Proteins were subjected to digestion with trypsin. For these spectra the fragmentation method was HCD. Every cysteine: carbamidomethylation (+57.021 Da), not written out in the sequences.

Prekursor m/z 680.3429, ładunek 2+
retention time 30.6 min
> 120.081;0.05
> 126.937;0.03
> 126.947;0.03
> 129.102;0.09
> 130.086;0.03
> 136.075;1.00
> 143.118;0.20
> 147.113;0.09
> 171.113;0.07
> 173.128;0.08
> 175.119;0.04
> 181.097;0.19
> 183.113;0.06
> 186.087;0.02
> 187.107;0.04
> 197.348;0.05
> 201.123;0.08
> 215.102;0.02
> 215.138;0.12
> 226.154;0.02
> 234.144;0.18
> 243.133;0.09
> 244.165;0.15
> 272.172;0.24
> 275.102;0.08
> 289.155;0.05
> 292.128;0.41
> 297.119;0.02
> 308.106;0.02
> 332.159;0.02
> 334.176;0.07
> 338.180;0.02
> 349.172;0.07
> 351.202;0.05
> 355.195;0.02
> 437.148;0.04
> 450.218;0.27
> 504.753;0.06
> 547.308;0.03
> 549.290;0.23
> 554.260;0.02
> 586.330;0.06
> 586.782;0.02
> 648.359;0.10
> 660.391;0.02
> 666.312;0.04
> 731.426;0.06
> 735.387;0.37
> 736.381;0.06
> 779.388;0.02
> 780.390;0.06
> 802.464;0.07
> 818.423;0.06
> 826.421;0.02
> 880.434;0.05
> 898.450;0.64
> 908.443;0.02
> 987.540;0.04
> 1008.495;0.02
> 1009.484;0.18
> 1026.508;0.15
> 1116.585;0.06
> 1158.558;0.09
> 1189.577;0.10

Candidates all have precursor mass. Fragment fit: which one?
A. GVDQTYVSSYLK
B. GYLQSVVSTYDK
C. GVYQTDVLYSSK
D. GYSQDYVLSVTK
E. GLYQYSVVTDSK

Pick E, GLYQYSVVTDSK. Count the b and y ions that match: 1 for A, 4 for B, 2 for C, 1 for D and 12 for E.

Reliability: 99%
Annotated peaks: 136.08 = imm. Y; 898.45 = y8; 292.13 = YQ internal; 735.39 = y7; 450.22 = y4; 549.29 = y5; 143.12 = a2; 1009.48 = y9-NH3; 234.14 = y2; 1026.51 = y9; 1189.58 = y10; 648.36 = y6; 147.11 = y1; 129.10 = y1-H2O; 201.12 = VT internal; 173.13 = VT-CO internal; 349.17 = y3; 334.18 = b3; 171.11 = b2; 504.75 = y9-H2O 2+; 183.11 = VT-H2O internal; 880.43 = y8-H2O; 187.11 = SV internal; 130.09 = y1-NH3; 586.78 = y10-NH3 2+; 1008.50 = y9-H2O